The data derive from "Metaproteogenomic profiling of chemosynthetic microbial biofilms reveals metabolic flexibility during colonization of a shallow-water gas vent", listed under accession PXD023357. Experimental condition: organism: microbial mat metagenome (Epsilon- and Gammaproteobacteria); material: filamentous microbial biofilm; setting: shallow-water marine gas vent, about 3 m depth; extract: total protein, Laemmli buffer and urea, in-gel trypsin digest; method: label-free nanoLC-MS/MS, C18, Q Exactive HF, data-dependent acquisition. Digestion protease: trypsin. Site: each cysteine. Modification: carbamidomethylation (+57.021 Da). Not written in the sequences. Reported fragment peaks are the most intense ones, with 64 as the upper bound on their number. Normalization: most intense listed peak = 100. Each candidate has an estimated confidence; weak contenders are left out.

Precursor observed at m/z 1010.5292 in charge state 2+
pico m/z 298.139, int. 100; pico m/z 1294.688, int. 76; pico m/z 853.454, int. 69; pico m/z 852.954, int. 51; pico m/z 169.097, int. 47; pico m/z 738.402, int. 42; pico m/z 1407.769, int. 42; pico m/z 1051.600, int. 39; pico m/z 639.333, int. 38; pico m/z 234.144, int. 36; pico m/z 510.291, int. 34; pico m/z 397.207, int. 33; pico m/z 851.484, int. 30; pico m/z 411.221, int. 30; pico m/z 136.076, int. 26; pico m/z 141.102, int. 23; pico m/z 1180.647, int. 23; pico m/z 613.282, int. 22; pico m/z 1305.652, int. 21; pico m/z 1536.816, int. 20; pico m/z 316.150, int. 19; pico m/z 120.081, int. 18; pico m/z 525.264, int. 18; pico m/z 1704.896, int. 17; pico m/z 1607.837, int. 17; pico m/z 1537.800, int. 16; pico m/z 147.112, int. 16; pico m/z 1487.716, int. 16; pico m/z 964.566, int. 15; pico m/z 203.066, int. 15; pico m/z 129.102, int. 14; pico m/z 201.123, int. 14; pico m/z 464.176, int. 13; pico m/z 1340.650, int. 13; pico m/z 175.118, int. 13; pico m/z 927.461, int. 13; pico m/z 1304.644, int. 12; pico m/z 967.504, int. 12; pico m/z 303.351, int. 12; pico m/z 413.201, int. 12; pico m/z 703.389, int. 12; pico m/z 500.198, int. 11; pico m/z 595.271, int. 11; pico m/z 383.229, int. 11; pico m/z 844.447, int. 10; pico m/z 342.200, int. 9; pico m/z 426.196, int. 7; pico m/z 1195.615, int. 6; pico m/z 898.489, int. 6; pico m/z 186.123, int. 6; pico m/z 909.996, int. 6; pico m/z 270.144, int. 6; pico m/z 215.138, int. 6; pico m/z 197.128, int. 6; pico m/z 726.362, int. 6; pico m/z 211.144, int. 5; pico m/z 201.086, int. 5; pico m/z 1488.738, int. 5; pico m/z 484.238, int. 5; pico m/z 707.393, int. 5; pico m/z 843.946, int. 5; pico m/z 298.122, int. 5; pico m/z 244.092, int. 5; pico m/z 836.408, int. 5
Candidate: SDLPAEINESLIVELYSK
Confidence: 99%
Precursor mass error: +1.3 ppm | Bonds covered: 16 of 17 | Order not shown by the fragments: S1-D2
Peak labels: 129.102 y1-H2O+, 136.076 imm(Y), 141.102 int PA-CO, 147.112 y1+, 169.097 int PA, 201.086 int AE, 201.123 int SL, 203.066 b2+, 211.144 int LP, 234.144 y2+, 244.092 int NE, 298.139 b3-H2O+, 316.150 b3+, 342.200 int IVE, 397.207 y3+, 411.221 int LPAE, 413.201 b4+, 484.238 b5+, 510.291 y4+, 525.264 int PAEIN, 595.271 b6-H2O+, 613.282 b6+, 639.333 y5+, 726.362 b7+, 738.402 y6+, 843.946 y15-H2O++, 844.447 y15-NH3++, 851.484 y7+, 852.954 y15++, 853.454 y15++ M+1, 964.566 y8+, 1051.600 y9+, 1180.647 y10+, 1294.688 y11+, 1407.769 y12+, 1536.816 y13+, 1607.837 y14+, 1704.896 y15+